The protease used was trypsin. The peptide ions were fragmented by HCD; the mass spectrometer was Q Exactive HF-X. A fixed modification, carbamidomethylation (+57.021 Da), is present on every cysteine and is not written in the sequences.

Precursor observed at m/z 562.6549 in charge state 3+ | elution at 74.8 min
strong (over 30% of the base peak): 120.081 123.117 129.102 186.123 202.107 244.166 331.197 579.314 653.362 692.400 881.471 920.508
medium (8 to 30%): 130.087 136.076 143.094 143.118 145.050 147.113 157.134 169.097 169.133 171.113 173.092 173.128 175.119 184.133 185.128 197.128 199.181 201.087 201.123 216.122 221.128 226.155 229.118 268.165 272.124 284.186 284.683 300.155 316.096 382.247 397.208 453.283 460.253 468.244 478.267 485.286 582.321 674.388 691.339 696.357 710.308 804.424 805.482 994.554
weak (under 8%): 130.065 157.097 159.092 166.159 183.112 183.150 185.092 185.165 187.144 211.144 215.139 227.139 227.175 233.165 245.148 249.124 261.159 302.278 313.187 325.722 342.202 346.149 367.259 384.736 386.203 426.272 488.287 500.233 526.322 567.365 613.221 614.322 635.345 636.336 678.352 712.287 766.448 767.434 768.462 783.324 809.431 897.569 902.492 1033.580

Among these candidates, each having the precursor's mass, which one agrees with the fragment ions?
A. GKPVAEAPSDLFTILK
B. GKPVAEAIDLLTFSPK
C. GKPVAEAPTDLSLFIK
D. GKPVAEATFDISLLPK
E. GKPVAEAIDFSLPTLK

B = GKPVAEAIDLLTFSPK.

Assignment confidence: 99%
Fragment ions:
immonium F: 120.081
y1-H2O: 129.102
y1-NH3: 130.087
internal VA-CO: 143.118
y1: 147.113
y3-H2O 2+: 157.097
internal AI-CO: 157.134
b2-NH3: 169.097
internal PV-CO: 169.133
internal VA: 171.113
internal AE-CO: 173.092
b4-NH3 2+: 183.112
internal SP: 185.092
internal AI: 185.128
b2: 186.123
internal LT-CO: 187.144
internal PV: 197.128
internal LL-CO: 199.181
internal AE: 201.087
internal ID-CO: 201.123
internal LT: 215.139
internal TF-CO: 221.128
y2-H2O: 226.155
y2-NH3: 227.139
internal LL: 227.175
internal ID: 229.118
y2: 244.166
internal TF: 249.124
internal PVA: 268.165
internal AEA: 272.124
internal VAE: 300.155
y3-H2O: 313.187
y3: 331.197
internal IDL: 342.202
b4: 382.247
internal PVAE: 397.208
b5: 453.283
y4-H2O: 460.253
internal PVAEA: 468.244
y4: 478.267
y5: 579.314
b6: 582.321
b7-H2O: 635.345
b7-NH3: 636.336
b7: 653.362
y6-H2O: 674.388
y6: 692.400
b8: 766.448
y7: 805.482
b9: 881.471
y8-H2O: 902.492
y8: 920.508
b10: 994.554